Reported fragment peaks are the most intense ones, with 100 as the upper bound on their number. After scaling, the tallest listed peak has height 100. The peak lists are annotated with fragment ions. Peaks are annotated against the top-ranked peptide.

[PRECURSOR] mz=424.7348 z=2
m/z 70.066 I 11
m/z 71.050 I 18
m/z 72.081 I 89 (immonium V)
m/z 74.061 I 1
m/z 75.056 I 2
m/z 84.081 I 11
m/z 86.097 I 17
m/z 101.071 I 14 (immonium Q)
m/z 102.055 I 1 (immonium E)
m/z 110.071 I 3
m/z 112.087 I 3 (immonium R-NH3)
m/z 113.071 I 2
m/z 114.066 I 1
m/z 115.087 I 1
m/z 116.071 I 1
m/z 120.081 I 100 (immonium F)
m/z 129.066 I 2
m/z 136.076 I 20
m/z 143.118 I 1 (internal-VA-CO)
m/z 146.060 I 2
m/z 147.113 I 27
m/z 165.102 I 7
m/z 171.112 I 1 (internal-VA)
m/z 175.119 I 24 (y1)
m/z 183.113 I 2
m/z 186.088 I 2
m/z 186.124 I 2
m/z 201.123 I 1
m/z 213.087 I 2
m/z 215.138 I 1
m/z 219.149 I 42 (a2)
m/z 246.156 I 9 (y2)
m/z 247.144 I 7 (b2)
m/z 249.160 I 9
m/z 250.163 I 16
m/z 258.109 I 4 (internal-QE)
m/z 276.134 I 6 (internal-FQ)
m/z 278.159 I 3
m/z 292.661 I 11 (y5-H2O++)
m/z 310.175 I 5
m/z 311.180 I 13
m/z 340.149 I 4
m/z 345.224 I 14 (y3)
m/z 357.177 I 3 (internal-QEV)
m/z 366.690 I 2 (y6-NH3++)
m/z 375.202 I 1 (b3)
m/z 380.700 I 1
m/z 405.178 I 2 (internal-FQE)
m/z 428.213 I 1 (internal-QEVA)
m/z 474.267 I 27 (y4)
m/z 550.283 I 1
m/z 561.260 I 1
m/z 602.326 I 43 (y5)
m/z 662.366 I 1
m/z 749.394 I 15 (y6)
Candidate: VFQEVAR (confident)
Modifications: none
Calculated monoisotopic mass: 847.4552 Da
Intensity explained: 69%
Bonds covered: 6 of 6
From protein: Plasminogen activator inhibitor 1 (SERPINE1, A0A8C0SB04)
Location: 89-95
Order not shown by the fragments: none

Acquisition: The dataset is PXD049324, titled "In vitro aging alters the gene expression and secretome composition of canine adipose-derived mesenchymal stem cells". Sample: Canis lupus familiaris. Experimental condition: strain: adipose-derived mesenchymal stem cells; material: secretome (conditioned culture medium); health: healthy donor; medium: serum-free DMEM low glucose, 48 h; extract: TCA/deoxycholate protein precipitation, trypsin digest. For digestion, trypsin was used. Recorded on Q Exactive Plus.